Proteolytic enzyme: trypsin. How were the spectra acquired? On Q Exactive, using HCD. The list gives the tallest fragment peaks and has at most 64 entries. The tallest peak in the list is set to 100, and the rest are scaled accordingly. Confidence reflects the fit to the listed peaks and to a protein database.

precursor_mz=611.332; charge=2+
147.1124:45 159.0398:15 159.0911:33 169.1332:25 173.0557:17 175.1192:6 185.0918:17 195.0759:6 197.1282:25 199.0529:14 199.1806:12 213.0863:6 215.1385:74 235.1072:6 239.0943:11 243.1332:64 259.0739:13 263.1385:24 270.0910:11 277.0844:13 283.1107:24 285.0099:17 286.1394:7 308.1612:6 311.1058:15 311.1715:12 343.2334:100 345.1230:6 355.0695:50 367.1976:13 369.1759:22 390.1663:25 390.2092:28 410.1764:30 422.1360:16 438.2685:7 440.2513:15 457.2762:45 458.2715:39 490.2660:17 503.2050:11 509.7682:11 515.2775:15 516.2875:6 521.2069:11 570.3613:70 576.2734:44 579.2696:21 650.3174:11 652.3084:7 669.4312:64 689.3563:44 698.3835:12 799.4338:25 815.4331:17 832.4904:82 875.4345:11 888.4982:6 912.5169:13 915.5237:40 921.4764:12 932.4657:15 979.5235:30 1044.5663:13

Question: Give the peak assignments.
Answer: y1 at 147.1124, y3 at 343.2334, y4 at 457.2762, y5 at 570.3613, y6 at 669.4312, y7 at 832.4904, y8 at 979.5235, y8²⁺ at 490.2660, b2 at 243.1332, b3 at 390.1663, y4-NH3 at 440.2513, y8-CH4SO at 915.5237, y9-CH4SO at 1044.5663, b7-CH4SO at 815.4331, a2 at 215.1385, int. PV-CO at 169.1332, int. PV at 197.1282, int. EM[+15.9949]-H2O at 259.0739, int. YV at 263.1385, int. EM[+15.9949] at 277.0844, int. M[+15.9949]Y-CO at 283.1107, int. M[+15.9949]Y at 311.1058, int. NPV at 311.1715, int. M[+15.9949]YV at 410.1764

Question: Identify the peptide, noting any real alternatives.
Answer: LEM[+15.9949]YVLNPVK
Est. probability: 99%

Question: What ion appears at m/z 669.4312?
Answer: What appears at m/z 669.4312 is y6, namely the last 6 residues (VLNPVK), charge 1+.

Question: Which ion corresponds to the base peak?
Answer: At m/z 343.2334: y3, corresponding to the last 3 residues (PVK), charge 1+.

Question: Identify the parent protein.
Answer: Microtubule-associated protein 1B (Map1b, P15205), residues 420 to 429.